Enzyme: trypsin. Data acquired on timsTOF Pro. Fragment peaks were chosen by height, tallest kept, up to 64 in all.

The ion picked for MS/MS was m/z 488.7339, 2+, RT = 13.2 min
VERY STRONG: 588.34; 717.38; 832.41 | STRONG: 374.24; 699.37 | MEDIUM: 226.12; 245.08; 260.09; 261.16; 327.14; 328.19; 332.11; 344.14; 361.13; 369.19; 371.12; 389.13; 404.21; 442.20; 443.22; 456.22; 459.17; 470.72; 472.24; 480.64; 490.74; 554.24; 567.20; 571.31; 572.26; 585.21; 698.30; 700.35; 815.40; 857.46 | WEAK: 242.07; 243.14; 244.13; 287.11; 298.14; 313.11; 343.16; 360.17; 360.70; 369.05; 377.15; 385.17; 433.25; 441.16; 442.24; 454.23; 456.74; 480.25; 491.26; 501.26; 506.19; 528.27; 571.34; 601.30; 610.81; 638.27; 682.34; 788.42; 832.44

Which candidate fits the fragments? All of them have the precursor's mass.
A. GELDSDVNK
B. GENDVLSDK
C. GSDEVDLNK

Candidate C. Matched b and y ions per candidate: 1 for A, 0 for B and 7 for C.

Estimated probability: 99%
Interpreted peaks: 242.07 [b3-H2O] | 243.14 [y2-H2O] | 244.13 [y2-NH3] | 245.08 [internal DE] | 260.09 [b3] | 261.16 [y2] | 328.19 [internal VDL] | 332.11 [internal SDE] | 343.16 [internal DLN] | 344.14 [internal DEV] | 361.13 [a4] | 371.12 [b4-H2O] | 374.24 [y3] | 389.13 [b4] | 459.17 [internal DEVD] | 472.24 [y4-NH3] | 571.31 [y5-NH3] | 585.21 [b6-H2O] | 588.34 [y5] | 698.30 [b7-H2O] | 699.37 [y6-H2O] | 700.35 [y6-NH3] | 717.38 [y6] | 832.41 [y7]